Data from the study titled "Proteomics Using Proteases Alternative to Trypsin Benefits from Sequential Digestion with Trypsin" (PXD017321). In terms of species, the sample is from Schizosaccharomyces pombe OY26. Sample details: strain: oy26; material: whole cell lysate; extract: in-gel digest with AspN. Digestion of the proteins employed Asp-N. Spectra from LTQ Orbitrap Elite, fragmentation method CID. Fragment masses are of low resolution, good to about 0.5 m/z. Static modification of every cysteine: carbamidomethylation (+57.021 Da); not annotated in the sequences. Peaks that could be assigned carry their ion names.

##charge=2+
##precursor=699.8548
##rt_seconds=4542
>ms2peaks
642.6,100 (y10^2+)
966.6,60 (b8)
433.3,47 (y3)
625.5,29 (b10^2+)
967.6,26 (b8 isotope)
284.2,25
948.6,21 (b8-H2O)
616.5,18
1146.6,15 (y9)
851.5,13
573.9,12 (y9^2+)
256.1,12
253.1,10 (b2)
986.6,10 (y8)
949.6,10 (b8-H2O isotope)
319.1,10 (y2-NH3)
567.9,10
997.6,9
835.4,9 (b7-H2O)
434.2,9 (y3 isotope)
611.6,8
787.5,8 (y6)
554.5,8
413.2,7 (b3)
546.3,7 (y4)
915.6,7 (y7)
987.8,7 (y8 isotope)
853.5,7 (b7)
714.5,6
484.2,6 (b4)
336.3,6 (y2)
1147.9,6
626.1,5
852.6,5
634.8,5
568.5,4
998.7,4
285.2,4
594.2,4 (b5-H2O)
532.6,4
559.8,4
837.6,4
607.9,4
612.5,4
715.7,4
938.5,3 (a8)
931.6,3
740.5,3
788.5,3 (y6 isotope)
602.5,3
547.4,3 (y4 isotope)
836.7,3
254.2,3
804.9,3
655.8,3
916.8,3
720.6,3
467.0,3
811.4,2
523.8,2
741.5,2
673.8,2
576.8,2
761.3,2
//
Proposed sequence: DHCAKKLLPWM, probability 99%
Molecular formula: C63H99N17O15S2 | Precursor mass error: +0.2 ppm | Matched intensity: 68% | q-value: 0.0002 | Protein's organism: Schizosaccharomyces pombe | Observed mass: 1397.695 Da